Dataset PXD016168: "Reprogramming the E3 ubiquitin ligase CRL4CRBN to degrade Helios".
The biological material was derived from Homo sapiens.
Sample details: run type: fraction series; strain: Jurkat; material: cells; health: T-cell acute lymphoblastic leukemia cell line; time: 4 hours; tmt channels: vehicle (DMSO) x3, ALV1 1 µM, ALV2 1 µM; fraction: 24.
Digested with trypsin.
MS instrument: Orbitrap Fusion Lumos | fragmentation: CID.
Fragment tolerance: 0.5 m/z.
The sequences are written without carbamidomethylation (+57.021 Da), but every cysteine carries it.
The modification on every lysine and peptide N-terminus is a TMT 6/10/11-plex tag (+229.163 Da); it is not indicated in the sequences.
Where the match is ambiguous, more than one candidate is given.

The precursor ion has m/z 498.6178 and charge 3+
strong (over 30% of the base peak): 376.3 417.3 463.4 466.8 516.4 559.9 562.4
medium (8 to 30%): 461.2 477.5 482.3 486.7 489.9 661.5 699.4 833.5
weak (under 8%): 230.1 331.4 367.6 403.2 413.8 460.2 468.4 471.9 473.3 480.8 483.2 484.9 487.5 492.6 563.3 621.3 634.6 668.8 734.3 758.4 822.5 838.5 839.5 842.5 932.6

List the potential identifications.
GGGDM[+15.9949]AVVVSK, almost certain

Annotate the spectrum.
331.4 (y4^2), 367.6 (b6^2), 376.3 (y1), 417.3 (b7^2), 463.4 (y2), 466.8 (b8^2), 480.8 (y7-18^2), 489.9 (y7^2), 516.4 (b9^2 or b4), 559.9 (b10^2), 562.4 (y3), 563.3 (y3 M+1), 661.5 (y4), 734.3 (b6), 833.5 (b7), 932.6 (b8)

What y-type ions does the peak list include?
y1, y2, y3, y4 and y7.

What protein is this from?
Tudor and KH domain-containing protein (TDRKH, Q9Y2W6), residues 257 to 267.